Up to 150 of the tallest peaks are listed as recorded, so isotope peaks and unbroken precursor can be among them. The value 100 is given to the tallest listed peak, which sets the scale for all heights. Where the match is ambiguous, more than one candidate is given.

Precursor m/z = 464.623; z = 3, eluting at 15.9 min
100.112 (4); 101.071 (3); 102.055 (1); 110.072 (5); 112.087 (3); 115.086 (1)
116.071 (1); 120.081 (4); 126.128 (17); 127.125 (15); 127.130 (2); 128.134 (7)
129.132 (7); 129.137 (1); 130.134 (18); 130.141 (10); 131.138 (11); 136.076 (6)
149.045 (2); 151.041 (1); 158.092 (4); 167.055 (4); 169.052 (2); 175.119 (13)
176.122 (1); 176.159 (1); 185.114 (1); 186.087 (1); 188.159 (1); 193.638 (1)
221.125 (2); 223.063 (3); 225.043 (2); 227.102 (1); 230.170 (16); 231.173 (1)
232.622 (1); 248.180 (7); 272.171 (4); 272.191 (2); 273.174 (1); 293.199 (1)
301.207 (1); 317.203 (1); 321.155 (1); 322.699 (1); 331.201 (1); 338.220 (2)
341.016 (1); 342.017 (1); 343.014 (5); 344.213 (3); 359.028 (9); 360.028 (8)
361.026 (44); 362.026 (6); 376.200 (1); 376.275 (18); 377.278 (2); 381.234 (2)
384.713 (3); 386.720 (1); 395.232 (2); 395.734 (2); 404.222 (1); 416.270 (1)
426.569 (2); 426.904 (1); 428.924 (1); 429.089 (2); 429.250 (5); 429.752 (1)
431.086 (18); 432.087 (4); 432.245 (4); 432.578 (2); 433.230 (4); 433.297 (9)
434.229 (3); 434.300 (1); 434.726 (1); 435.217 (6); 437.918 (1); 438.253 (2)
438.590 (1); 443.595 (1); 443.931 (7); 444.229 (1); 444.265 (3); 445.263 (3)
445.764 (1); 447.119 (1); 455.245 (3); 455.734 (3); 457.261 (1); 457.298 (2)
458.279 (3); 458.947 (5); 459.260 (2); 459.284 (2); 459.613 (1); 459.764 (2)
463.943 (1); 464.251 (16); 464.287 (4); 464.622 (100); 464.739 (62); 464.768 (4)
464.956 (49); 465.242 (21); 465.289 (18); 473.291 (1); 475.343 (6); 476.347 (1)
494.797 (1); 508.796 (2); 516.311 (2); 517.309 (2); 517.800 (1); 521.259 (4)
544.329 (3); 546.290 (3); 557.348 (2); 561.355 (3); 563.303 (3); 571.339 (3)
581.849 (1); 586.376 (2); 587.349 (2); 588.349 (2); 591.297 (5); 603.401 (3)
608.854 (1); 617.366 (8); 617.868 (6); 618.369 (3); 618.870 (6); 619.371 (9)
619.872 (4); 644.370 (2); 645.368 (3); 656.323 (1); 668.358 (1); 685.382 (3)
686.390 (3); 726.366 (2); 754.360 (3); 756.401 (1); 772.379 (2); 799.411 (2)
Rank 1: [+229.1629]-RFAGQQVK[+229.1629] (90%)
PTMs: a TMT 6/10/11-plex tag on the N-terminus and a TMT 6/10/11-plex tag on K8 | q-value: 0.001 | Protein match: Large ribosomal subunit protein bL27 (rpmA, A0A6P1ZJZ6) | Precursor neutral mass: 1390.847 Da
Marked peaks:
- immonium Q, 101.071
- immonium R-17, 112.087
- immonium F, 120.081
- tag reporter, 126.128
- tag reporter, 127.125
- tag reporter, 127.130
- tag reporter, 128.134
- tag reporter, 129.132
- tag reporter, 129.137
- tag reporter, 130.134
- tag reporter, 130.141
- tag reporter, 131.138
- b1^2, 193.638
- intact tag, 230.170
- intact tag iso1, 231.173
- b4^2, 331.201
- y1, 376.275
- y1 iso1, 377.278
- b5-17^2, 386.720
- b5^2, 395.232
- b5^2 iso1, 395.734
- precursor-17^3, 458.947
- b6^2, 459.260
- precursor-17^3 iso1, 459.284
- b6^2 iso1, 459.764
- precursor^3, 464.622
- precursor^3 iso1, 464.956
- precursor^3 iso2, 465.289
- y2, 475.343
- y2 iso1, 476.347
- b7^2, 508.796
- b2-17, 516.311
- b3-17, 587.349
- b3-17 iso1, 588.349
- y3, 603.401
- b4-17, 644.370

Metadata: Sample origin: Oceanidesulfovibrio marinus. Recorded for this sample: run type: fraction series; strain: CS1; material: cells. The digestion used trypsin. Precursors were fragmented using HCD; instrument: Q Exactive Plus.